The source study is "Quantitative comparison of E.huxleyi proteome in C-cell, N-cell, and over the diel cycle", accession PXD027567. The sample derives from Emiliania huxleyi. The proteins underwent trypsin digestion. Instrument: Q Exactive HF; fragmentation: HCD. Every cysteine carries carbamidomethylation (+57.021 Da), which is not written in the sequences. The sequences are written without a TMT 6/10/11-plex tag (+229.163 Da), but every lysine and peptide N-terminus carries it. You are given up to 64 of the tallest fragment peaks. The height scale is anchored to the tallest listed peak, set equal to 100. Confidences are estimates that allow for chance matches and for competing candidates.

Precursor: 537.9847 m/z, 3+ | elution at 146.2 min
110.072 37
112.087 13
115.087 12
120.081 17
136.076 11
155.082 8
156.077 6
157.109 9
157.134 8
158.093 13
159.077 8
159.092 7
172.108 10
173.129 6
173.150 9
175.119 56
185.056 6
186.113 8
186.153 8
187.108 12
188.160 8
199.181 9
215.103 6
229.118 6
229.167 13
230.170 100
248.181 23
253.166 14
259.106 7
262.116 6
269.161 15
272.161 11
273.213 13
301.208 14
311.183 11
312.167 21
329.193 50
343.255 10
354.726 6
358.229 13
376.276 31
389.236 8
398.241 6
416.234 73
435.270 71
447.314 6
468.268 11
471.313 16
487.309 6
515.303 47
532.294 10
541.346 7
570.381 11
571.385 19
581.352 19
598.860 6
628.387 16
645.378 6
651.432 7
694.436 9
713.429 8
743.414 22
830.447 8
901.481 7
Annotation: y1 175.119; y3 329.193; y8^2 435.270; y11^2 598.860; b1 301.208; b2 416.234; b3 515.303; b4 628.387; b5 743.414; b6 830.447; b7 901.481; y1-H2O 157.109; y1-NH3 158.093; y3-H2O 311.183; y3-NH3 312.167; y4-NH3 468.268; y5-NH3 581.352; y6-NH3 694.436; a1 273.213; a3 487.309; int PG 155.082; int SA 159.077; int DV-CO 187.108; int DV 215.103; int LD 229.118; int SAL 272.161; R-NH3 immonium 112.087; whole tag 230.170
Peptide: ADVLDSALLRPGR [0.99]
Modified residues: only the fixed ones | Precursor mass error: +1.0 ppm | Order not fixed by the main ion series: L8-R10, P11-G12